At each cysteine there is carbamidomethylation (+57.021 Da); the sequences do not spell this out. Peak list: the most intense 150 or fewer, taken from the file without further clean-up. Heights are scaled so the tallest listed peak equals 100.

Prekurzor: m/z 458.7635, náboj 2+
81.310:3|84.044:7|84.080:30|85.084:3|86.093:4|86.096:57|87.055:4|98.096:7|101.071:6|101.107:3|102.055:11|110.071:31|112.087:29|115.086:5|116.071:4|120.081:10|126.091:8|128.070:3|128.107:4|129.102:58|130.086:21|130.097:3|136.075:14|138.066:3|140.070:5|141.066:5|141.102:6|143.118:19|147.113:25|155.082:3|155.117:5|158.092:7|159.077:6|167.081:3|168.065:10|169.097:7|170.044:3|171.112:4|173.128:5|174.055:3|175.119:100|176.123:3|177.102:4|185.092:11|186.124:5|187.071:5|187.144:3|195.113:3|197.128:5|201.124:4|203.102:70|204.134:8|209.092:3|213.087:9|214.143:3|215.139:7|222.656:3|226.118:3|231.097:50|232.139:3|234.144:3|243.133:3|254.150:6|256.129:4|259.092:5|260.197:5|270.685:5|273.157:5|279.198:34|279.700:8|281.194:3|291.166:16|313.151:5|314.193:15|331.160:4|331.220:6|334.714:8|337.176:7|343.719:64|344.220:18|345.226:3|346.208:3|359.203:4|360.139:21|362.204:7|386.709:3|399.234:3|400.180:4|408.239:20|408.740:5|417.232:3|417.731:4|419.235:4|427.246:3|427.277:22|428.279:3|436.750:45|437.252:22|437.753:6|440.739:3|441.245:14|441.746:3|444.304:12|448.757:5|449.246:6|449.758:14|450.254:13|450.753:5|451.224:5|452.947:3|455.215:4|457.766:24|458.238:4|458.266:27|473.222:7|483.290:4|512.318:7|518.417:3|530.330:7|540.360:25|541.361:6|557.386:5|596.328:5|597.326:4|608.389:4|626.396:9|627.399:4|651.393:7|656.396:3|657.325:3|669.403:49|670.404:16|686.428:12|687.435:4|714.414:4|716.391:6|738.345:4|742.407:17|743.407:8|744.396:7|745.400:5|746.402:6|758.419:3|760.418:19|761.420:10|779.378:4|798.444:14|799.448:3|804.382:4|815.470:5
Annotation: y1 (175.12) | a2 (203.10) | y5 2+ (343.72) | imm(L/I) (86.10) | b2 (231.10) | y5-NH3 (669.40) | y4 2+ (279.20) | imm(R-NH3) (112.09) | y4-NH3 (540.36) | y3-NH3 (427.28) | b3 (360.14) | y6 2+ (408.24) | y5 2+ isotope (344.22) | b6 (742.41) | y5-NH3 isotope (670.40) | y2-NH3 (314.19) | precursor-H2O 2+ (449.76) | y6-NH3 (798.44) | precursor-NH3 2+ (450.25) | y5 (686.43) | y3 (444.30) | imm(E) (102.06) | b2-H2O (213.09) | y5-H2O 2+ (334.71) | b6 isotope (743.41) | y4 2+ isotope (279.70) | imm(E-H2O) (84.04) | b4 (473.22) | int. ELIR (512.32) | int. EL-CO (215.14) | y1-NH3 (158.09) | y4-NH3 isotope (541.36) | y2 (331.22) | y4 (557.39) | y6 (815.47) | precursor-NH3 2+ isotope (450.75) | y6 2+ isotope (408.74) | y4-NH3 2+ (270.69) | int. EE (259.09) | a6 (714.41) | y5 isotope (687.44) | b4-H2O (455.22) | y6-H2O 2+ (399.23) | y3-NH3 isotope (428.28) | y6-NH3 isotope (799.45) | y1 isotope (176.12) | int. EL (243.13)
Best match: TEELIRR (confidence 0.99)
Modified residues: none | Formula: C38H69N13O13 | Bond coverage: 6 of 6 | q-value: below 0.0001 | Protein: Thymidine kinase (tdk, A0A2A6EC20) | Position in protein: 29-35 | Measured neutral mass: 915.512 Da | Order not shown by the fragments: none

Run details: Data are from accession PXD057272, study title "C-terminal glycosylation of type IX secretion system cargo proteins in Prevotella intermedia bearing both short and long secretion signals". This sample is of Prevotella intermedia ATCC 25611 = DSM 20706 origin. Conditions of this sample: strain: ATCC 25611; medium: brain-heart infusion and tryptic soy broth with hemin, vitamin K and cysteine; time: 24 h growth. Protein cleavage by trypsin. The mass spectrometer used for acquisition was Orbitrap Fusion Lumos.